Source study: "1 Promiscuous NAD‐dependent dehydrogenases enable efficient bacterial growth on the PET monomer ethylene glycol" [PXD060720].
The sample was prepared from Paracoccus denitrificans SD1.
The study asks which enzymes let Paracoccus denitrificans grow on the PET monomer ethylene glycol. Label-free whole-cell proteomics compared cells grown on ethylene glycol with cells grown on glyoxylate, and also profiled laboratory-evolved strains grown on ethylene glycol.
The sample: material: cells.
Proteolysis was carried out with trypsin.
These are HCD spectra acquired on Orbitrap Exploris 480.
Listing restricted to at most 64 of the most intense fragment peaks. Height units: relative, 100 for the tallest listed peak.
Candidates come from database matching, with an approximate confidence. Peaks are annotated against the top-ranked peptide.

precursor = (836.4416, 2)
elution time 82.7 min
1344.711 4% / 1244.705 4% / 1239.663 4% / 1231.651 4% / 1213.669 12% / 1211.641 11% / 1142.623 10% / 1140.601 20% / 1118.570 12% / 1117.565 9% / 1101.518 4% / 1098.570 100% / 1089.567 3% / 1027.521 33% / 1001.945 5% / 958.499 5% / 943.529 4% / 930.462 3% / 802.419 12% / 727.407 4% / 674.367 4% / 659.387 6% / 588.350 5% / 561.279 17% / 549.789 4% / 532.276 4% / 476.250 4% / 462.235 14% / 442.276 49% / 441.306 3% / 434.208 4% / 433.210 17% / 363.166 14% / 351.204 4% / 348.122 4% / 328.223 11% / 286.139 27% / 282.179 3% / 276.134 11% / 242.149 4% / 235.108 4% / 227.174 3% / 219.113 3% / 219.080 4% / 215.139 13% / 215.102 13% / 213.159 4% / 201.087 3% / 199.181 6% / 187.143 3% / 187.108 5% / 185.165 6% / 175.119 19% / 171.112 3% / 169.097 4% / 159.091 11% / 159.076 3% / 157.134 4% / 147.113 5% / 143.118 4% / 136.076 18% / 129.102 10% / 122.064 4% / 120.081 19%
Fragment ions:
- y1, 175.119
- y4, 442.276
- y7, 727.407
- y11, 1027.521
- y12, 1140.601
- y13, 1239.663
- b2, 215.102
- b3, 286.139
- b4, 433.210
- b5, 532.276
- a2, 187.108
- immonium F, 120.081
Best candidate: DVAFVIGGADGIDPGLR
Confidence in the match: confident
Runners-up: none in contention
PTMs: none; Precursor mass error: +3.5 ppm; Intensity explained: 33%; Bonds covered: 8 of 16; Protein match: Ribosomal RNA large subunit methyltransferase H (rlmH, A1B510); Residues: 97-113